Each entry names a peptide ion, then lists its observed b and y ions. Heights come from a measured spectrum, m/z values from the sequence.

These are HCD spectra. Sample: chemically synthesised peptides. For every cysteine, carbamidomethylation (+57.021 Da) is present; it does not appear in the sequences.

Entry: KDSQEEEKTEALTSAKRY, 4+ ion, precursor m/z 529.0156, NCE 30
[182.081,9.1] [y1+]
[269.161,9.1] [y4++]
[312.677,36.4] [y5++]
[363.201,54.5] [y6++]
[419.743,9.1] [y7++]
[423.238,18.2] [y11+++]
[455.261,18.2] [y8++]
[466.277,36.4] [y3+]
[509.267,18.2] [y13+++]
[519.783,27.3] [y9++]
[537.314,45.5] [y4+]
[570.306,63.6] [y10++]
[588.262,18.2] [b5+]
[602.770,9.1] [b10++]
[623.978,45.5] [y16+++]
[624.346,100.0] [y5+]
[634.354,27.3] [y11++]
[638.289,45.5] [b11++]
[662.320,100.0] [y17+++]
[694.831,18.2] [b12++]
[698.875,9.1] [y12++]
[717.305,18.2] [b6+]
[725.394,54.5] [y6+]
[827.918,9.1] [y14++]
[846.348,18.2] [b7+]

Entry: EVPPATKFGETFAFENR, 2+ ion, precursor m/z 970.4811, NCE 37
[175.119,28.0] [y1+]
[229.118,15.0] [b2+]
[289.162,37.0] [y2+]
[418.204,4.0] [y3+]
[565.273,5.0] [y4+]
[636.310,14.0] [y5+]
[673.330,6.0] [y11++]
[723.854,4.0] [y12++]
[783.378,15.0] [y6+]
[807.899,21.0] [y14++]
[856.426,76.0] [y15++]
[884.426,30.0] [y7+]
[1013.469,11.0] [y8+]
[1070.490,83.0] [y9+]
[1217.559,100.0] [y10+]
[1345.654,30.0] [y11+]
[1446.701,25.0] [y12+]
[1517.738,24.0] [y13+]
[1614.791,39.0] [y14+]

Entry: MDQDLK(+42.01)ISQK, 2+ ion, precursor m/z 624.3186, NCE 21
[147.113,22.0] [y1+]
[247.075,29.0] [b2+]
[275.171,14.0] [y2+]
[362.203,100.0] [y3+]
[375.133,24.0] [b3+]
[475.287,61.0] [y4+]
[490.160,34.0] [b4+]
[501.285,79.0] [y8++]
[558.798,33.0] [y9++]
[603.244,28.0] [b5+]
[645.393,72.0] [y5+]
[758.477,41.0] [y6+]
[773.350,33.0] [b6+]
[873.504,75.0] [y7+]
[886.434,40.0] [b7+]
[973.466,8.0] [b8+]
[1001.563,34.0] [y8+]
[1101.525,8.0] [b9+]
[1116.589,40.0] [y9+]

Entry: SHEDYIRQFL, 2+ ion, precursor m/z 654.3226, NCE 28
[132.102,2.0] [y1+]
[225.098,94.0] [b2+]
[279.170,4.0] [y2+]
[354.141,24.0] [b3+]
[407.229,1.0] [y3+]
[451.212,3.0] [b7++]
[469.168,12.0] [b4+]
[515.241,17.0] [b8++]
[563.330,15.0] [y4+]
[588.775,21.0] [b9++]
[610.807,39.0] [y9++]
[632.231,8.0] [b5+]
[676.414,11.0] [y5+]
[745.315,6.0] [b6+]
[839.477,22.0] [y6+]
[901.416,5.0] [b7+]
[954.504,44.0] [y7+]
[1029.475,4.0] [b8+]
[1083.547,100.0] [y8+]

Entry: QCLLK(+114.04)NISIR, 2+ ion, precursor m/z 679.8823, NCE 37
[175.119,49.0] [y1+]
[288.203,14.0] [y2+]
[289.096,24.0] [b2+]
[375.235,43.0] [y3+]
[379.205,10.0] [b5++]
[402.181,9.0] [b3+]
[422.754,4.0] [y6++]
[479.296,7.0] [y7++]
[488.319,26.0] [y4+]
[602.362,100.0] [y5+]
[844.500,99.0] [y6+]
[957.584,82.0] [y7+]
[1070.668,62.0] [y8+]
[1230.699,13.0] [y9+]

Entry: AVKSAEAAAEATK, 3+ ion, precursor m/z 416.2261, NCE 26
[147.113,12.0] [y1+]
[171.113,13.0] [b2+]
[248.160,15.0] [y2+]
[260.142,10.0] [y5++]
[293.663,11.0] [b6++]
[295.661,13.0] [y6++]
[299.208,1.0] [b3+]
[319.198,27.0] [y3+]
[329.182,12.0] [b7++]
[331.179,4.0] [y7++]
[364.701,5.0] [b8++]
[386.240,2.0] [b4+]
[400.219,2.0] [b9++]
[448.240,44.0] [y4+]
[457.277,9.0] [b5+]
[519.277,100.0] [y5+]
[538.783,34.0] [y11++]
[586.320,35.0] [b6+]
[588.317,8.0] [y12++]
[590.314,59.0] [y6+]
[657.357,37.0] [b7+]
[661.352,27.0] [y7+]
[728.394,11.0] [b8+]
[790.394,1.0] [y8+]
[799.431,1.0] [b9+]
[861.431,1.0] [y9+]
[948.463,4.0] [y10+]

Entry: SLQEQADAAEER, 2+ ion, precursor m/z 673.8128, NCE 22
[175.119,5.0] [y1+]
[201.123,20.0] [b2+]
[304.162,11.0] [y2+]
[329.182,27.0] [b3+]
[433.204,17.0] [y3+]
[445.204,2.0] [y8++]
[458.225,21.0] [b4+]
[504.241,19.0] [y4+]
[573.755,100.0] [y10++]
[575.278,18.0] [y5+]
[586.283,19.0] [b5+]
[630.297,4.0] [y11++]
[657.320,18.0] [b6+]
[690.305,42.0] [y6+]
[761.342,55.0] [y7+]
[772.347,6.0] [b7+]
[843.384,7.0] [b8+]
[889.401,36.0] [y8+]
[914.421,7.0] [b9+]
[1018.444,51.0] [y9+]
[1043.464,4.0] [b10+]
[1146.502,13.0] [y10+]
[1172.507,2.0] [b11+]

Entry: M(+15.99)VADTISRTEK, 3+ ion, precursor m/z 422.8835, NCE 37
[147.113,25.0] [y1+]
[247.111,8.0] [b2+]
[276.155,3.0] [y2+]
[310.672,8.0] [y5++]
[318.148,5.0] [b3+]
[367.214,12.0] [y6++]
[377.203,23.0] [y3+]
[417.738,17.0] [y7++]
[433.175,1.0] [b4+]
[475.251,10.0] [y8++]
[510.770,5.0] [y9++]
[533.304,9.0] [y4+]
[620.336,100.0] [y5+]
[733.420,37.0] [y6+]
[834.468,24.0] [y7+]
[949.495,12.0] [y8+]
[1020.532,4.0] [y9+]

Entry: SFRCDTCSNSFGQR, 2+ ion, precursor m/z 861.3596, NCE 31
[175.119,40.0] [y1+]
[235.108,14.0] [b2+]
[303.178,4.0] [y2+]
[360.199,16.0] [y3+]
[391.209,25.0] [b3+]
[507.267,9.0] [y4+]
[551.240,4.0] [b4+]
[594.299,17.0] [y5+]
[608.229,7.0] [b10++]
[666.266,100.0] [b5+]
[708.342,15.0] [y6+]
[710.274,5.0] [b12++]
[744.309,16.0] [y12++]
[767.314,4.0] [b6+]
[795.374,20.0] [y7+]
[817.844,7.0] [y13++]
[927.345,10.0] [b7+]
[955.405,18.0] [y8+]
[1014.377,9.0] [b8+]
[1056.453,93.0] [y9+]
[1128.420,13.0] [b9+]
[1171.480,21.0] [y10+]
[1215.452,16.0] [b10+]
[1331.510,38.0] [y11+]
[1362.520,20.0] [b11+]
[1419.542,9.0] [b12+]
[1547.600,25.0] [b13+]

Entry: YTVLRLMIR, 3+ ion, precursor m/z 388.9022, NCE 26
[175.119,5.0] [y1+]
[265.118,4.0] [b2+]
[344.718,2.0] [y5++]
[401.260,17.0] [y6++]
[450.794,70.0] [y7++]
[501.318,100.0] [y8++]
[532.328,3.0] [y4+]

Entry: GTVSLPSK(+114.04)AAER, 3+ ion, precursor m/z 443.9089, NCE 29
[159.076,9.0] [b2+]
[175.119,11.0] [y1+]
[258.145,1.0] [b3+]
[304.162,4.0] [y2+]
[344.690,2.0] [y5++]
[345.177,2.0] [b4+]
[375.199,11.0] [y3+]
[388.206,3.0] [y6++]
[436.733,100.0] [y7++]
[446.236,21.0] [y4+]
[493.275,10.0] [y8++]
[586.325,2.0] [y10++]
[688.374,6.0] [y5+]
[775.406,14.0] [y6+]
[872.458,41.0] [y7+]
[985.543,2.0] [y8+]
[1072.575,1.0] [y9+]

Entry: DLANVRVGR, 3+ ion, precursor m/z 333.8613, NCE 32
[175.119,20.0] [y1+]
[229.118,3.0] [b2+]
[232.140,8.0] [y2+]
[244.159,3.0] [y4++]
[293.693,7.0] [y5++]
[331.209,15.0] [y3+]
[350.714,17.0] [y6++]
[386.233,100.0] [y7++]
[442.775,6.0] [y8++]